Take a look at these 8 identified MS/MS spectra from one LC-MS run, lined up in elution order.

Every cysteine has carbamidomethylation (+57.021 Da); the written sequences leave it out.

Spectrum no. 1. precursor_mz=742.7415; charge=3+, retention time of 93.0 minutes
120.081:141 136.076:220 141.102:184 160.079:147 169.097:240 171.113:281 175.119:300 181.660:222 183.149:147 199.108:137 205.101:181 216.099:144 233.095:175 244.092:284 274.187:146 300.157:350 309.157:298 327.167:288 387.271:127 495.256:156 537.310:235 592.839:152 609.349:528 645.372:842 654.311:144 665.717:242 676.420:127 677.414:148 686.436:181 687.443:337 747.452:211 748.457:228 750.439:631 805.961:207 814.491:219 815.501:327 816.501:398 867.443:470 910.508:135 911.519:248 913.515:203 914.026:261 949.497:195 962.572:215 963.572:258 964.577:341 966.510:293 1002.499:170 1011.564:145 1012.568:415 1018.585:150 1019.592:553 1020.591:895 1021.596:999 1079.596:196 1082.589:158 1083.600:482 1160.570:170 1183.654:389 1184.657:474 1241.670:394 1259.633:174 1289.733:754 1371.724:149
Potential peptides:
- MTPAPTQPIPILVGGHADAALR, 90%
Organism: Mycobacterium tuberculosis
Peak annotations:
120.081 141 n/a
136.076 220 n/a
141.102 184 n/a
160.079 147 n/a
169.097 240 n/a
171.113 281 n/a
175.119 300 y(1)
181.660 222 n/a
183.149 147 n/a
199.108 137 n/a
205.101 181 a(2)
216.099 144 n/a
233.095 175 b(2)
244.092 284 n/a
274.187 146 n/a
300.157 350 n/a
309.157 298 internal-PTQ-H2O
327.167 288 internal-PTQ
387.271 127 n/a
495.256 156 internal-PAPTQ
537.310 235 n/a
592.839 152 n/a
609.349 528 n/a
645.372 842 y(13)^2
654.311 144 n/a
665.717 242 n/a
676.420 127 n/a
677.414 148 n/a
686.436 181 n/a
687.443 337 n/a
747.452 211 n/a
748.457 228 n/a
750.439 631 y(15)^2
805.961 207 y(16)-NH3^2
814.491 219 n/a
815.501 327 n/a
816.501 398 n/a
867.443 470 y(9)
910.508 135 n/a
911.519 248 n/a
913.515 203 y(18)^2
914.026 261 n/a
949.497 195 n/a
962.572 215 n/a
963.572 258 n/a
964.577 341 n/a
966.510 293 y(10)
1002.499 170 n/a
1011.564 145 n/a
1012.568 415 n/a
1018.585 150 n/a
1019.592 553 n/a
1020.591 895 n/a
1021.596 999 n/a
1079.596 196 y(11)
1082.589 158 n/a
1083.600 482 n/a
1160.570 170 n/a
1183.654 389 n/a
1184.657 474 n/a
1241.670 394 n/a
1259.633 174 n/a
1289.733 754 y(13)
1371.724 149 n/a

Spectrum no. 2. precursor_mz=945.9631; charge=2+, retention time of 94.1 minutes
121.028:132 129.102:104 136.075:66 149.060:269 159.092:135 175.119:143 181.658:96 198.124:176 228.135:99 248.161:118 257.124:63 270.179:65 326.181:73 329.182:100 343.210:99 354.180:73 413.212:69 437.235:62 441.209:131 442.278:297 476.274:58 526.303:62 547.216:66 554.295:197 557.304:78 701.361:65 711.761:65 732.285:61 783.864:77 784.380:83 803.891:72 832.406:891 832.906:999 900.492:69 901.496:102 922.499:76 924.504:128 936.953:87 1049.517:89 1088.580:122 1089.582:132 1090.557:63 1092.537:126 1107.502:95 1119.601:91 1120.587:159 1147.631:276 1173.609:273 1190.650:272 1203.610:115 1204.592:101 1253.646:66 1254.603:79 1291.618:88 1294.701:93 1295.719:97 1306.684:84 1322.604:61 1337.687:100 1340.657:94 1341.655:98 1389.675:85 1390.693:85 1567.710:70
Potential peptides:
- GGLPPESGFTYLDDVPAR, 90%
Organism: Mycobacterium tuberculosis
Peak annotations:
121.028 132 n/a
129.102 104 n/a
136.075 66 immonium Y
149.060 269 n/a
159.092 135 n/a
175.119 143 y(1)
181.658 96 n/a
198.124 176 n/a
228.135 99 b(3)
248.161 118 n/a
257.124 63 n/a
270.179 65 n/a
326.181 73 y(3)-NH3
329.182 100 n/a
343.210 99 y(3)
354.180 73 n/a
413.212 69 n/a
437.235 62 n/a
441.209 131 n/a
442.278 297 y(4)
476.274 58 n/a
526.303 62 n/a
547.216 66 n/a
554.295 197 n/a
557.304 78 y(5)
701.361 65 n/a
711.761 65 n/a
732.285 61 n/a
783.864 77 y(14)^2
784.380 83 n/a
803.891 72 n/a
832.406 891 y(15)^2
832.906 999 y(15)^2 isotope
900.492 69 n/a
901.496 102 n/a
922.499 76 n/a
924.504 128 n/a
936.953 87 precursor-H2O^2
1049.517 89 y(9)
1088.580 122 n/a
1089.582 132 n/a
1090.557 63 n/a
1092.537 126 n/a
1107.502 95 n/a
1119.601 91 n/a
1120.587 159 n/a
1147.631 276 n/a
1173.609 273 n/a
1190.650 272 n/a
1203.610 115 n/a
1204.592 101 n/a
1253.646 66 n/a
1254.603 79 n/a
1291.618 88 n/a
1294.701 93 n/a
1295.719 97 n/a
1306.684 84 n/a
1322.604 61 n/a
1337.687 100 n/a
1340.657 94 y(12)
1341.655 98 y(12) isotope
1389.675 85 n/a
1390.693 85 n/a
1567.710 70 n/a

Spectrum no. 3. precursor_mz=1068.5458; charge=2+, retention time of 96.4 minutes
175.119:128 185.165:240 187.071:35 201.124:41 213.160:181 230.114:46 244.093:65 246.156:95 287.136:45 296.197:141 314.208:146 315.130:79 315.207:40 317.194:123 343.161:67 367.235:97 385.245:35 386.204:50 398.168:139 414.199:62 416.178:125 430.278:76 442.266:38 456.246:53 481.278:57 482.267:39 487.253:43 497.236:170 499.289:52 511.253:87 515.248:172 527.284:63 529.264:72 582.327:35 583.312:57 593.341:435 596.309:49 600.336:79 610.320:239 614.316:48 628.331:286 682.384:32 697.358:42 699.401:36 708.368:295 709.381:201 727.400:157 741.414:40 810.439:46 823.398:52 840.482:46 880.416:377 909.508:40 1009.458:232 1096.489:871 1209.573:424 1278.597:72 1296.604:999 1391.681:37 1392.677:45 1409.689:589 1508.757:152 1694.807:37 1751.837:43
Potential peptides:
- LVTAGGEVLSLSEGDDYLAAR, 99%
Organism: Mycobacterium tuberculosis
Peak annotations:
175.119 128 y(1)
185.165 240 a(2)
187.071 35 internal-GE
201.124 41 internal-VT
213.160 181 b(2)
230.114 46 internal-TAG
244.093 65 internal-GGE
246.156 95 y(2)
287.136 45 internal-TAGG
296.197 141 b(3)-H2O
314.208 146 b(3)
315.130 79 internal-AGGE
315.207 40 n/a
317.194 123 y(3)
343.161 67 internal-GGEV
367.235 97 b(4)-H2O
385.245 35 b(4)
386.204 50 n/a
398.168 139 n/a
414.199 62 n/a
416.178 125 n/a
430.278 76 y(4)
442.266 38 b(5)
456.246 53 n/a
481.278 57 b(6)-H2O
482.267 39 n/a
487.253 43 n/a
497.236 170 n/a
499.289 52 b(6)
511.253 87 n/a
515.248 172 n/a
527.284 63 n/a
529.264 72 n/a
582.327 35 n/a
583.312 57 n/a
593.341 435 y(5)
596.309 49 n/a
600.336 79 a(7)
610.320 239 b(7)-H2O
614.316 48 n/a
628.331 286 b(7)
682.384 32 n/a
697.358 42 n/a
699.401 36 a(8)
708.368 295 y(6)
709.381 201 b(8)-H2O
727.400 157 b(8)
741.414 40 n/a
810.439 46 n/a
823.398 52 y(7)
840.482 46 b(9)
880.416 377 y(8)
909.508 40 b(10)-H2O
1009.458 232 y(9)
1096.489 871 y(10)
1209.573 424 y(11)
1278.597 72 y(12)-H2O
1296.604 999 y(12)
1391.681 37 y(13)-H2O
1392.677 45 y(13)-NH3
1409.689 589 y(13)
1508.757 152 y(14)
1694.807 37 n/a
1751.837 43 y(17)

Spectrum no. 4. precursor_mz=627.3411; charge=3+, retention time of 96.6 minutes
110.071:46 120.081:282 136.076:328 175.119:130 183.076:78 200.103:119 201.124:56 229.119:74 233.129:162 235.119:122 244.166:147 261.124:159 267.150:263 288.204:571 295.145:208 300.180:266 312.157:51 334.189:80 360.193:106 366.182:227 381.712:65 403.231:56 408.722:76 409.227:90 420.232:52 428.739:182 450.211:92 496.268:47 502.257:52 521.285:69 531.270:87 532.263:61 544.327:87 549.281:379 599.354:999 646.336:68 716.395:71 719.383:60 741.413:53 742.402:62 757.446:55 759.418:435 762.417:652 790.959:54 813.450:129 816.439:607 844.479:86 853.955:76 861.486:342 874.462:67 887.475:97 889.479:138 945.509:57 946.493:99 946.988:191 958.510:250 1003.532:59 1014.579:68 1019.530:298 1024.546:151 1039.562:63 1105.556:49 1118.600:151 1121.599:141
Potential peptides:
- NTPHVPIPYVYPVDLR, 99%
Organism: Mycobacterium tuberculosis
Peak annotations:
110.071 46 immonium H
120.081 282 n/a
136.076 328 immonium Y
175.119 130 y(1)
183.076 78 n/a
200.103 119 n/a
201.124 56 internal-DL-CO
229.119 74 internal-DL
233.129 162 internal-PY-CO
235.119 122 internal-PH
244.166 147 n/a
261.124 159 internal-PY
267.150 263 n/a
288.204 571 y(2)
295.145 208 n/a
300.180 266 y(5)^2
312.157 51 internal-PVD
334.189 80 internal-PHV
360.193 106 internal-PYV
366.182 227 n/a
381.712 65 y(6)^2
403.231 56 y(3)
408.722 76 n/a
409.227 90 n/a
420.232 52 n/a
428.739 182 b(8)^2
450.211 92 b(4)
496.268 47 n/a
502.257 52 n/a
521.285 69 a(5)
531.270 87 b(5)-H2O
532.263 61 n/a
544.327 87 internal-PHVPI
549.281 379 b(5)
599.354 999 y(5)
646.336 68 b(6)
716.395 71 n/a
719.383 60 n/a
741.413 53 b(7)-H2O
742.402 62 n/a
757.446 55 n/a
759.418 435 b(7)
762.417 652 y(6)
790.959 54 n/a
813.450 129 n/a
816.439 607 n/a
844.479 86 n/a
853.955 76 n/a
861.486 342 y(7)
874.462 67 n/a
887.475 97 n/a
889.479 138 n/a
945.509 57 n/a
946.493 99 n/a
946.988 191 n/a
958.510 250 n/a
1003.532 59 n/a
1014.579 68 n/a
1019.530 298 b(9)
1024.546 151 y(8)
1039.562 63 n/a
1105.556 49 n/a
1118.600 151 b(10)
1121.599 141 y(9)
Likely co-fragmented peptide: FFAAPGSWTLR, charge 2, m/z 626.83; its peaks: 295.145: b(2); 366.182: b(3); 719.383: y(6); 816.439: y(7); 887.475: y(8); 958.510: y(9)

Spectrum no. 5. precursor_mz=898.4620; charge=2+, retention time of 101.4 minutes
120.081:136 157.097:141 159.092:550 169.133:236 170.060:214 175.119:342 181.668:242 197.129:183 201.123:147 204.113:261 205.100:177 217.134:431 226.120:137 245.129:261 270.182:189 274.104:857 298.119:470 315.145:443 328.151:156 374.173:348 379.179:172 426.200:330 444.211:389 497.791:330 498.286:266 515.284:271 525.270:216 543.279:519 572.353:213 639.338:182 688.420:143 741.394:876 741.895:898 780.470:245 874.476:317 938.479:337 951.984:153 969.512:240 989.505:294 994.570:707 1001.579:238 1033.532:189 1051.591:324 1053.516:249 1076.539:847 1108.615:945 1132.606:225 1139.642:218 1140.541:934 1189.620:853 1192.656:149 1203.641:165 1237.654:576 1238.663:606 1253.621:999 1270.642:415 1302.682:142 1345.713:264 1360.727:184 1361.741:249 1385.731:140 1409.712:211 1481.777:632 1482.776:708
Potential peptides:
- WQPFEGGPPEVAAALAR, 90%
Organism: Mycobacterium tuberculosis
Peak annotations:
120.081 136 immonium F
157.097 141 n/a
159.092 550 immonium W
169.133 236 n/a
170.060 214 n/a
175.119 342 y(1)
181.668 242 n/a
197.129 183 n/a
201.123 147 n/a
204.113 261 n/a
205.100 177 n/a
217.134 431 n/a
226.120 137 n/a
245.129 261 n/a
270.182 189 n/a
274.104 857 n/a
298.119 470 b(2)-NH3
315.145 443 b(2)
328.151 156 n/a
374.173 348 internal-PFE
379.179 172 n/a
426.200 330 n/a
444.211 389 n/a
497.791 330 y(10)^2
498.286 266 n/a
515.284 271 n/a
525.270 216 n/a
543.279 519 n/a
572.353 213 y(6)
639.338 182 n/a
688.420 143 n/a
741.394 876 y(15)^2
741.895 898 y(15)^2 isotope
780.470 245 n/a
874.476 317 n/a
938.479 337 n/a
951.984 153 n/a
969.512 240 n/a
989.505 294 n/a
994.570 707 y(10)
1001.579 238 n/a
1033.532 189 n/a
1051.591 324 y(11)
1053.516 249 n/a
1076.539 847 n/a
1108.615 945 y(12)
1132.606 225 n/a
1139.642 218 n/a
1140.541 934 n/a
1189.620 853 n/a
1192.656 149 n/a
1203.641 165 n/a
1237.654 576 y(13)
1238.663 606 y(13) isotope
1253.621 999 n/a
1270.642 415 n/a
1302.682 142 n/a
1345.713 264 n/a
1360.727 184 n/a
1361.741 249 n/a
1385.731 140 n/a
1409.712 211 n/a
1481.777 632 y(15)
1482.776 708 y(15) isotope

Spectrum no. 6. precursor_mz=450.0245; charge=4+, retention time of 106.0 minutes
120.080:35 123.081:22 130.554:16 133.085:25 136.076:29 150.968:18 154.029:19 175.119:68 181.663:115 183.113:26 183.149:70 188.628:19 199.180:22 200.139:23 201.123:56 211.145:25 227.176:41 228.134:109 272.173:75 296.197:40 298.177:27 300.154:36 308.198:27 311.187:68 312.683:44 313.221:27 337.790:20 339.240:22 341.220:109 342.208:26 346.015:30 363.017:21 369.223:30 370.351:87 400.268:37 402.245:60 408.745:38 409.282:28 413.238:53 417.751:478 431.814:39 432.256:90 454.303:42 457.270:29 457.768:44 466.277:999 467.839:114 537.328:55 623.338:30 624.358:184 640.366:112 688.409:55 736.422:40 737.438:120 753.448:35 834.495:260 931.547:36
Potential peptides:
- LNLLADLLPPLSHKPR, 99%
Organism: Mycobacterium tuberculosis
Peak annotations:
120.080 35 n/a
123.081 22 n/a
130.554 16 n/a
133.085 25 n/a
136.076 29 n/a
150.968 18 n/a
154.029 19 n/a
175.119 68 y(1)
181.663 115 n/a
183.113 26 internal-LS-H2O
183.149 70 internal-LP-CO
188.628 19 n/a
199.180 22 internal-LL-CO
200.139 23 a(2)
201.123 56 internal-LS
211.145 25 internal-LP
227.176 41 internal-LL
228.134 109 b(2)
272.173 75 y(2)
296.197 40 n/a
298.177 27 internal-PLS
300.154 36 internal-LAD
308.198 27 internal-LPP
311.187 68 y(8)^3
312.683 44 y(5)^2
313.221 27 a(3)
337.790 20 n/a
339.240 22 n/a
341.220 109 b(3)
342.208 26 n/a
346.015 30 n/a
363.017 21 n/a
369.223 30 y(6)^2
370.351 87 n/a
400.268 37 y(3)
402.245 60 n/a
408.745 38 y(7)-H2O^2
409.282 28 n/a
413.238 53 internal-LLAD
417.751 478 y(7)^2
431.814 39 n/a
432.256 90 n/a
454.303 42 b(4)
457.270 29 y(8)-H2O^2
457.768 44 y(8)-NH3^2
466.277 999 y(8)^2
467.839 114 n/a
537.328 55 y(4)
623.338 30 b(6)-NH3
624.358 184 y(5)
640.366 112 b(6)
688.409 55 n/a
736.422 40 b(7)-NH3
737.438 120 y(6)
753.448 35 b(7)
834.495 260 y(7)
931.547 36 y(8)

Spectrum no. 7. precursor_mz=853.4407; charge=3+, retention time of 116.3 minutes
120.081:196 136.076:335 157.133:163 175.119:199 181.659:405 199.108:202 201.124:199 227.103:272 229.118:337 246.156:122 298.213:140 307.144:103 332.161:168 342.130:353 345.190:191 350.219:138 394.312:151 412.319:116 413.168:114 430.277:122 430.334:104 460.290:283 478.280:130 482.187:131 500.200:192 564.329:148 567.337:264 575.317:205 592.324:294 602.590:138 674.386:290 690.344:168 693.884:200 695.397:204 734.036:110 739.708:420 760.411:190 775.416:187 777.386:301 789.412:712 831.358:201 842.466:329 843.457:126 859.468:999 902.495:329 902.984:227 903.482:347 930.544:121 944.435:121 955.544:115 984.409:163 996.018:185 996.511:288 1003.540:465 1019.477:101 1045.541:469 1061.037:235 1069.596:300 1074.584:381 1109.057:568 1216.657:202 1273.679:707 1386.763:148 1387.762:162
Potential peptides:
- LDLPEDASPAYLGFNLFQHAIAR, 99%
Organism: Mycobacterium tuberculosis
Peak annotations:
120.081 196 immonium F
136.076 335 immonium Y
157.133 163 n/a
175.119 199 y(1)
181.659 405 n/a
199.108 202 n/a
201.124 199 a(2)
227.103 272 n/a
229.118 337 b(2)
246.156 122 y(2)
298.213 140 n/a
307.144 103 n/a
332.161 168 internal-PAY
342.130 353 internal-PED
345.190 191 n/a
350.219 138 n/a
394.312 151 n/a
412.319 116 n/a
413.168 114 internal-PEDA
430.277 122 y(4)
430.334 104 n/a
460.290 283 n/a
478.280 130 y(8)^2
482.187 131 n/a
500.200 192 internal-PEDAS
564.329 148 n/a
567.337 264 y(5)
575.317 205 n/a
592.324 294 n/a
602.590 138 n/a
674.386 290 n/a
690.344 168 n/a
693.884 200 y(12)^2
695.397 204 y(6)
734.036 110 n/a
739.708 420 y(20)^3
760.411 190 n/a
775.416 187 y(13)^2
777.386 301 n/a
789.412 712 n/a
831.358 201 n/a
842.466 329 y(7)
843.457 126 n/a
859.468 999 y(15)^2
902.495 329 n/a
902.984 227 y(16)^2
903.482 347 y(16)^2 isotope
930.544 121 n/a
944.435 121 n/a
955.544 115 y(8)
984.409 163 n/a
996.018 185 y(18)^2
996.511 288 y(18)^2 isotope
1003.540 465 n/a
1019.477 101 n/a
1045.541 469 n/a
1061.037 235 n/a
1069.596 300 y(9)
1074.584 381 n/a
1109.057 568 y(20)^2
1216.657 202 y(10)
1273.679 707 y(11)
1386.763 148 y(12)
1387.762 162 y(12) isotope

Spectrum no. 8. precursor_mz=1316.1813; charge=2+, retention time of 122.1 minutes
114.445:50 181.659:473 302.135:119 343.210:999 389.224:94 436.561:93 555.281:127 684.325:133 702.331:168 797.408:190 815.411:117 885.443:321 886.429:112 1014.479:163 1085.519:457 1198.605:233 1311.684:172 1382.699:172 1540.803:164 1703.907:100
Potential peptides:
- SLAETAELLYGTALLAEGGALEDPAR, 90%
Organism: Mycobacterium tuberculosis
Peak annotations:
114.445 50 n/a
181.659 473 n/a
302.135 119 internal-AET
343.210 999 y(3)
389.224 94 n/a
436.561 93 n/a
555.281 127 b(6)-H2O
684.325 133 b(7)-H2O
702.331 168 b(7)
797.408 190 b(8)-H2O
815.411 117 b(8)
885.443 321 y(9)
886.429 112 n/a
1014.479 163 y(10)
1085.519 457 y(11)
1198.605 233 y(12)
1311.684 172 y(13)
1382.699 172 n/a
1540.803 164 y(16)
1703.907 100 n/a

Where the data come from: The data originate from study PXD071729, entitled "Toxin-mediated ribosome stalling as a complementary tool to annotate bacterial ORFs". Organism of origin: Mycobacterium tuberculosis H37Rv. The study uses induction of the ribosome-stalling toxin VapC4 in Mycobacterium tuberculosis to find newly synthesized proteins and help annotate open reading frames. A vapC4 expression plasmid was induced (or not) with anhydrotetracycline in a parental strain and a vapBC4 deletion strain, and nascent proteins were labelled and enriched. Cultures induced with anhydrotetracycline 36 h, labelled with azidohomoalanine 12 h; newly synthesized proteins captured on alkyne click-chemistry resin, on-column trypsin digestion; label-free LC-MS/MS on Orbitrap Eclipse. Protein cleavage by trypsin. Instrument: Orbitrap Eclipse.